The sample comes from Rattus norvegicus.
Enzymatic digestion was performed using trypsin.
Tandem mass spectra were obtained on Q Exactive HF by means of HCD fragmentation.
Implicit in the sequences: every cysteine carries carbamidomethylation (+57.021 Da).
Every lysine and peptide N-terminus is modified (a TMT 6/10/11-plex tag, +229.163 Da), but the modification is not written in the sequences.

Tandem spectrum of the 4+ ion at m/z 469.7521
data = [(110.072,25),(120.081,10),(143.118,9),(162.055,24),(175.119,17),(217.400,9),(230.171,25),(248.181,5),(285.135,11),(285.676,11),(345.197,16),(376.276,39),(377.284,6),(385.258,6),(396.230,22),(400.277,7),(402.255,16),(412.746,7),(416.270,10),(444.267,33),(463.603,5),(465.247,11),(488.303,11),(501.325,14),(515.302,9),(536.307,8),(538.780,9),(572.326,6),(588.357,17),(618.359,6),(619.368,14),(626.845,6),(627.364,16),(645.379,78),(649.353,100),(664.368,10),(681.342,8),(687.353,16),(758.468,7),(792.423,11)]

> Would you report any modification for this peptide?
No, none to report.

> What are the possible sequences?
DVAGDIFHQQCK
Confidence: very high
Other candidates: none in contention

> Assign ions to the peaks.
110.072 [imm(H)]; 120.081 [imm(F)]; 230.171 [intact tag]; 345.197 [b1]; 376.276 [y1]; 416.270 [a2]; 444.267 [b2]; 465.247 [y5^2+]; 515.302 [b3]; 536.307 [y2]; 538.780 [y6^2+]; 572.326 [b4]; 664.368 [y3]; 681.342 [y9^2+]; 687.353 [b5]; 792.423 [y4]